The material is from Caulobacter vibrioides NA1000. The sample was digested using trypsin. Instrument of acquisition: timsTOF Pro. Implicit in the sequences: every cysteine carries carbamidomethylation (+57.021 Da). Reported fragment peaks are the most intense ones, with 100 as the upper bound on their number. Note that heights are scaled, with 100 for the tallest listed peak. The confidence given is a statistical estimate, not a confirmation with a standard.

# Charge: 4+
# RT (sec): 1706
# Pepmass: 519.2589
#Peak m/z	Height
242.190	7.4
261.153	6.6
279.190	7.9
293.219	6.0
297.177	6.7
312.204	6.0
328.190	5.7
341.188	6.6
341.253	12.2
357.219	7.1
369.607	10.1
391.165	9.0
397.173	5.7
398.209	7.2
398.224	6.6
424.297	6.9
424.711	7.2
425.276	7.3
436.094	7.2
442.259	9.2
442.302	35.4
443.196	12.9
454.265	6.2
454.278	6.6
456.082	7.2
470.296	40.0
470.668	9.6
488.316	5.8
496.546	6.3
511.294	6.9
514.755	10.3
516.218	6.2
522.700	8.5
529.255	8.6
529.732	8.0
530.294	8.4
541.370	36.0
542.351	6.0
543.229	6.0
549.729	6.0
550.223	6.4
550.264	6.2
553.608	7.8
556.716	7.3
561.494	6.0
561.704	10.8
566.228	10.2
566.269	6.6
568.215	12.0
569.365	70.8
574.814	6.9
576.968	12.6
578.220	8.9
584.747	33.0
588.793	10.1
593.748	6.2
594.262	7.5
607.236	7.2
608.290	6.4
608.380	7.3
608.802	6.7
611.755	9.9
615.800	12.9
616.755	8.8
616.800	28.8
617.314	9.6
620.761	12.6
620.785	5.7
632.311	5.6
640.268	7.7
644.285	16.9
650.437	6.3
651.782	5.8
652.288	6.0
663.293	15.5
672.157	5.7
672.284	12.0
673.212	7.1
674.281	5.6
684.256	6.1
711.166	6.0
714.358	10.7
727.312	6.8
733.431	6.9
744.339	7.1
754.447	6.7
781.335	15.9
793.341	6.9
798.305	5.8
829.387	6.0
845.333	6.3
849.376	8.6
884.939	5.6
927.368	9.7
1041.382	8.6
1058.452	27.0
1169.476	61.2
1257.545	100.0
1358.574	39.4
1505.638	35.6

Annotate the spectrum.
261.153 -> y2+; 398.209 -> y3+; 529.255 -> y4+; 644.285 -> y5+; 781.335 -> y6+; 1058.452 -> y8+; 529.732 -> y8++; 593.748 -> y9++; 1257.545 -> y10+; 1358.574 -> y11+; 1505.638 -> y12+; 242.190 -> b2+; 357.219 -> b3+; 470.296 -> b4+; 569.365 -> b5+; 927.368 -> y7-NH3+; 1169.476 -> y9-NH3+; 584.747 -> y9-H2O++; 620.761 -> y10-NH3++; 744.339 -> y12-H2O++; 442.302 -> a4+; 541.370 -> a5+; 514.755 -> precursor-H2O++++; 543.229 -> internal QNYH

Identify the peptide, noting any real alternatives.
KLDLVFTAQNYHDMHNK, probability 99%

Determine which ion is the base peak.
m/z 1257.545: y10+, the last 10 residues (AQNYHDMHNK), charge 1+.

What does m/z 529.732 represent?
You are looking at y8++ at m/z 529.732, which corresponds to the last 8 residues (NYHDMHNK), charge 2+.

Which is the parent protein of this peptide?
Methyltransferase (CCNA_01415, A0A0H3C813), residues 148 to 164.

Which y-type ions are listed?
y2, y3, y4, y5, y6, y8, y9, y10, y11 and y12.